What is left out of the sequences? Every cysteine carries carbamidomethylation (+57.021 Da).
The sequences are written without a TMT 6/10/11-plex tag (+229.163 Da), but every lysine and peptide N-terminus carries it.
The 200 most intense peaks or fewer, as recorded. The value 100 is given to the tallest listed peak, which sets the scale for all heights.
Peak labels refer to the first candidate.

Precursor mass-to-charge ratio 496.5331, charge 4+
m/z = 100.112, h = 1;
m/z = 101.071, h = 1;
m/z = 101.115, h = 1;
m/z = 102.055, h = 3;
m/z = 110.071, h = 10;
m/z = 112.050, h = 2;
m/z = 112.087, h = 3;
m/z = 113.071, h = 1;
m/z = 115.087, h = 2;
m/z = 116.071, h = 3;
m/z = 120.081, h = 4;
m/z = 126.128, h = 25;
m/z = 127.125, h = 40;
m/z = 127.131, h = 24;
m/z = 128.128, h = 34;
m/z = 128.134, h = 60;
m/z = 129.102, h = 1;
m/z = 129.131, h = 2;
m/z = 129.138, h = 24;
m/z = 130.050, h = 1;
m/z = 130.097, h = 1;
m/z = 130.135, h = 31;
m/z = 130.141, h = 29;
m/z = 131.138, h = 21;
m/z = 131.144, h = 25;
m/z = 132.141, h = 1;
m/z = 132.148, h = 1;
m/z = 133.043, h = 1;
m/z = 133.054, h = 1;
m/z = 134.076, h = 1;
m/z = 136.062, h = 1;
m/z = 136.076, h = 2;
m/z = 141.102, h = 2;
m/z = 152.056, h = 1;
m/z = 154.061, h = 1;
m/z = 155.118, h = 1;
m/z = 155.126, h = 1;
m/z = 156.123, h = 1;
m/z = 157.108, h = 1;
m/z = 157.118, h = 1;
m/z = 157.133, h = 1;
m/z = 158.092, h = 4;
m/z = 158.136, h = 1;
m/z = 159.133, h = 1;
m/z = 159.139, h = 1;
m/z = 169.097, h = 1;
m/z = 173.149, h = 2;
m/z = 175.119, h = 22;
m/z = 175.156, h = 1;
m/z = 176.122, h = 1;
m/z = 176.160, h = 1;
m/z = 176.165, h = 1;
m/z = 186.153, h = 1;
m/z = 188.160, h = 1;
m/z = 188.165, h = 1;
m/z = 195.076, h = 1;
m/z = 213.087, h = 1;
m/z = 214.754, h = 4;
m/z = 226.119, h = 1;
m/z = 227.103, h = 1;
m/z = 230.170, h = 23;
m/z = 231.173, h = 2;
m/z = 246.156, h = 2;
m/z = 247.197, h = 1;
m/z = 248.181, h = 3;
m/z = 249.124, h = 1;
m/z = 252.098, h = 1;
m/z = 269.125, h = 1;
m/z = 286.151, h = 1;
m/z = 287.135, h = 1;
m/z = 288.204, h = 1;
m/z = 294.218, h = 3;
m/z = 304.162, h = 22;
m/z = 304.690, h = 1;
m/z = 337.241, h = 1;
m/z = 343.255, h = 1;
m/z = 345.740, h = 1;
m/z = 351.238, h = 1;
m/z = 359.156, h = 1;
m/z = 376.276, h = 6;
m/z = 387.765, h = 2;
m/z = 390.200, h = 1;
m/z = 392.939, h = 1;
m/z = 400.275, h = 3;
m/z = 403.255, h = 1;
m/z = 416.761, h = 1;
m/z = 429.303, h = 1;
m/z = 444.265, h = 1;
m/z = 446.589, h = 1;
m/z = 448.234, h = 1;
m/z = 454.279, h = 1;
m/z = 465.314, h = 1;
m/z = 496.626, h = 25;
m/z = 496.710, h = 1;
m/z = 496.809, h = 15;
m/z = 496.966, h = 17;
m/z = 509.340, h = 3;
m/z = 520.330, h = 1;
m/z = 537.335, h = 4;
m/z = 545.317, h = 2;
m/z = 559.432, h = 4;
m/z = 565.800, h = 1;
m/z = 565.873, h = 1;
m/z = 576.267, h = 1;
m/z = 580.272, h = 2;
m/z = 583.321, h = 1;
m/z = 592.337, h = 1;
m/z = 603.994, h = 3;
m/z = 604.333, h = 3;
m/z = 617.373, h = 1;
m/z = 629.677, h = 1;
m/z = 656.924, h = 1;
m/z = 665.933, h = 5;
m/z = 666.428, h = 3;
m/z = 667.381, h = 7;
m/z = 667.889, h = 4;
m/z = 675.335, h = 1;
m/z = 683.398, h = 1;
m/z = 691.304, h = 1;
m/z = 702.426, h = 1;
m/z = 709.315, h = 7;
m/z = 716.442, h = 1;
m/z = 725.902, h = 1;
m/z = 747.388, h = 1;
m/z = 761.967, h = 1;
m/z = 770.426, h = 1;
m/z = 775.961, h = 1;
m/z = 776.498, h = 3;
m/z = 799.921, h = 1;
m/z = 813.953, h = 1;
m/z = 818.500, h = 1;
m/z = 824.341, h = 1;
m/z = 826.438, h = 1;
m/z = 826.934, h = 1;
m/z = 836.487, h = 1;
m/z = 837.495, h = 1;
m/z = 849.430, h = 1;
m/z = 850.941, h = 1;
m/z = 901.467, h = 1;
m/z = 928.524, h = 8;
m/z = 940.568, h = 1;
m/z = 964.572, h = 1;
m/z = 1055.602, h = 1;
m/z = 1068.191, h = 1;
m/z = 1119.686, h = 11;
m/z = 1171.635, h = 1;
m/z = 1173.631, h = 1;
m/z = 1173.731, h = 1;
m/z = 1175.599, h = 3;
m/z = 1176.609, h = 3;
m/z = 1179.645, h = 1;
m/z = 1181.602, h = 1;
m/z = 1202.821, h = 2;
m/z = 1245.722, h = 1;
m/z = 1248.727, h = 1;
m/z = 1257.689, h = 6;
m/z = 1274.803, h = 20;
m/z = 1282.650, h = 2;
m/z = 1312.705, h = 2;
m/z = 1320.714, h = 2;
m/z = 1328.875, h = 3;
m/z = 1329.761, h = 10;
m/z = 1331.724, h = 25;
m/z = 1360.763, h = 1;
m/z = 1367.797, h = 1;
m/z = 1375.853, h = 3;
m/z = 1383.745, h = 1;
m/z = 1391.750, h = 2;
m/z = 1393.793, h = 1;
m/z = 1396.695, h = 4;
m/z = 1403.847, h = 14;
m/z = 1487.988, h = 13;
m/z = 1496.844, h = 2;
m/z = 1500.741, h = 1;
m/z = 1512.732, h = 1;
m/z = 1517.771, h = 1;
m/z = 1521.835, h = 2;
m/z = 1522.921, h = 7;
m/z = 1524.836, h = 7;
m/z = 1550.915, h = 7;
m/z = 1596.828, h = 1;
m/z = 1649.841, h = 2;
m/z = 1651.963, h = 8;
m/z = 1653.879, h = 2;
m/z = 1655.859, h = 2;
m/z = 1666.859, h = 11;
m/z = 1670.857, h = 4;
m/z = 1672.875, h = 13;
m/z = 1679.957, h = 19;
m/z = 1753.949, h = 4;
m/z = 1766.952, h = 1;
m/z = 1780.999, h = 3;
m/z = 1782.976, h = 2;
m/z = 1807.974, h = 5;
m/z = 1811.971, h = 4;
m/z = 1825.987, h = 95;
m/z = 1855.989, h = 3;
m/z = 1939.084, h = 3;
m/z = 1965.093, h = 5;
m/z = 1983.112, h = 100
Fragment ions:
  102.06 imm E
  112.09 imm R-17
  120.08 imm F
  126.13 tag reporter
  127.13 tag reporter
  127.13 tag reporter
  128.13 tag reporter
  128.13 tag reporter
  129.13 tag reporter
  129.14 tag reporter
  130.14 tag reporter
  130.14 tag reporter
  131.14 tag reporter
  131.14 tag reporter
  132.14 tag reporter M+1
  132.15 tag reporter M+1
  157.11 y1-18
  158.09 y1-17
  175.12 y1
  176.12 y1 M+1
  230.17 whole tag
  231.17 whole tag M+1
  286.15 y2-18
  287.14 y2-17
  294.22 b1^2+
  304.16 y2
  351.24 b2^2+
  559.43 a1
  580.27 y4
  691.30 y5-18
  702.43 b6^2+
  709.32 y5
  775.96 b7^2+
  824.34 y6
  1181.60 y7
  1274.80 b5
  1282.65 y8
  1375.85 a6
  1396.70 y9
  1403.85 b6
  1522.92 a7
  1550.92 b7
  1651.96 a8
  1679.96 b8
  1983.11 precursor
Candidate: KNTKDEFEER
Conf.: firm
Chemical formula: C78[13C]12H146N19[15N]3O27; Share of listed intensity explained: 56%; Bonds covered: 9 of 9; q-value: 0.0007; Species: Homo sapiens; Observed mass: 1982.103 Da; Order not shown by the fragments: none

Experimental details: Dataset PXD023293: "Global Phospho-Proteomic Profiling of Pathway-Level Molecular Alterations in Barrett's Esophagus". Sample organism: Homo sapiens. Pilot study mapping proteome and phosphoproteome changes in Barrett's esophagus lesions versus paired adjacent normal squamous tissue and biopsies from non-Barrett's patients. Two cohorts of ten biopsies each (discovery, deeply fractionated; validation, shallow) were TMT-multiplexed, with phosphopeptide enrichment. The peptides come from proteins digested with trypsin. The mass spectrometer used for acquisition was Q Exactive HF-X. Fragment m/z values are singly charged equivalents where a charge could be assigned, and as recorded otherwise.